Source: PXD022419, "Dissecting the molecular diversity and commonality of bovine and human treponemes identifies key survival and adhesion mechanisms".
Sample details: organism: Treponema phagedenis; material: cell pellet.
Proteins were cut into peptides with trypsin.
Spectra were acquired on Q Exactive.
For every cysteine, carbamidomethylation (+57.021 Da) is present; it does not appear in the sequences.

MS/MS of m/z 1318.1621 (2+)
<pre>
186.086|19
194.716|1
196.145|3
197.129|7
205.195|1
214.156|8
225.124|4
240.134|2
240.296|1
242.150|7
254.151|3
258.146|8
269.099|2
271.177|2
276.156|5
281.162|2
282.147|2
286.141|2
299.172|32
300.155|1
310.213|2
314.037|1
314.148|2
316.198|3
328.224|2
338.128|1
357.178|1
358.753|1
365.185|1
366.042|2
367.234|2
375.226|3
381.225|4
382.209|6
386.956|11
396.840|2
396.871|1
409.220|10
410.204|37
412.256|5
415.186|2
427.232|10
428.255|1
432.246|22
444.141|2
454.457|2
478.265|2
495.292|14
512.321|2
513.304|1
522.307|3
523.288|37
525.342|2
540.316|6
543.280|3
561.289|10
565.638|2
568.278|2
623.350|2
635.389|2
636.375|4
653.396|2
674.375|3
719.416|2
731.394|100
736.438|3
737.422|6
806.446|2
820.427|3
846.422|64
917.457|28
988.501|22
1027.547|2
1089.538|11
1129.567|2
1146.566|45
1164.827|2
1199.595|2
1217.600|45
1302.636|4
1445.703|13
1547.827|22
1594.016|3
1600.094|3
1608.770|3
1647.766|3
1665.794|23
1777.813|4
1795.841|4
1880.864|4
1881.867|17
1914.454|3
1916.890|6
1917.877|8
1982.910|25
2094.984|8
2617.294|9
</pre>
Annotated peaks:
ion	m/z
y7	731.394
y8	846.422
y12	1146.566
y13	1217.600
b5-NH3	523.288
b4-NH3	410.204
b3	299.172
y9	917.457
y20	1982.910
y17	1665.794
y10	988.501
y4	432.246
int(GQ)	186.086
y19	1881.867
y15	1445.703
y11	1089.538
y5	561.289
b4-H2O	409.220
b4	427.232
y2-H2O	258.146
a2	214.156
b2	242.150
b5	540.316
b7-NH3	737.422
y2	276.156
int(IGQI)	412.256
y18-NH3	1777.813
b6-NH3	636.375
b12-NH3	1302.636
b2-NH3	225.124
y16	1608.770
y6	674.375
b5-H2O	522.307
y5-H2O	543.280
y3	375.226
b7-H2O	736.438
y17-H2O	1647.766
b6-H2O	635.389
a3	271.177
y13-H2O	1199.595
a5	512.321
b6	653.396
b10	1027.547
int(ILT-H2O)	310.213
int(DGL)	286.141
b3-NH3	282.147
int(DGLE)	415.186
int(ILT)	328.224
b3-H2O	281.162
int(EVA)	300.155
int(EVAG)	357.178
Call: QIGQILTSEGYEVAGTAADGLEGVEK
Chance of being right: 99%
Formula: C113H183N29O43 | Monoisotopic mass: 2634.3025 Da | Precursor mass error: +2.7 ppm | Explained intensity: 80% | Backbone bonds with an ion: 21 of 25 | Protein: Chemotaxis protein CheY (cheY, A0A0B7GSC5) | Protein positions: 39-64 | Neutral mass: 2634.310 Da